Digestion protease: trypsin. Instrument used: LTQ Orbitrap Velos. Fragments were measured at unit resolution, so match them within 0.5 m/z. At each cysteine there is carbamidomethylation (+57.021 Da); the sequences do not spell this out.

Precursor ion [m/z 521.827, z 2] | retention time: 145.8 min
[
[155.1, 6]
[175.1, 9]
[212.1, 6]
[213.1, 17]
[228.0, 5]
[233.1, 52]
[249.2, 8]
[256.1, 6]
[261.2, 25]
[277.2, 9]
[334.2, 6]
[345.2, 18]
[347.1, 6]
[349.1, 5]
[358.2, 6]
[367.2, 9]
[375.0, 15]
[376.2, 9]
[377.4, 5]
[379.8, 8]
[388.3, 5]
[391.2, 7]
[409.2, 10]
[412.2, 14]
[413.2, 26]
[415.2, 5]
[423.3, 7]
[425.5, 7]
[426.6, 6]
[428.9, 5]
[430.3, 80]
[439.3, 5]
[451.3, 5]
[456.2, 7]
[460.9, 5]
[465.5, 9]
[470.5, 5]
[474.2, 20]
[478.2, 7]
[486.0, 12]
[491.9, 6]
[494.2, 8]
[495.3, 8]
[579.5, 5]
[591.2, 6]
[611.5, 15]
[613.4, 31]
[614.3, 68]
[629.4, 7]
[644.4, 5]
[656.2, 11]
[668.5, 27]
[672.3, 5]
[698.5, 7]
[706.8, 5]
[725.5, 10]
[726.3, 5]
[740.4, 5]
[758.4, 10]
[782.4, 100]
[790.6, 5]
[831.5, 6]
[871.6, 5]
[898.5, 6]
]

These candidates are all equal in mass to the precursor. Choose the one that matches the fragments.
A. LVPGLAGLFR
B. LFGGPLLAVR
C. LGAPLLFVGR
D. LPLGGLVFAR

B.

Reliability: 99%
Fragment matches: 175.1 = y(1); 233.1 = a(2); 256.1 = y(2)-18; 261.2 = b(2); 345.2 = y(3); 347.1 = a(4); 465.5 = y(9)(2+); 668.5 = y(6); 698.5 = b(7); 725.5 = y(7); 782.4 = y(8)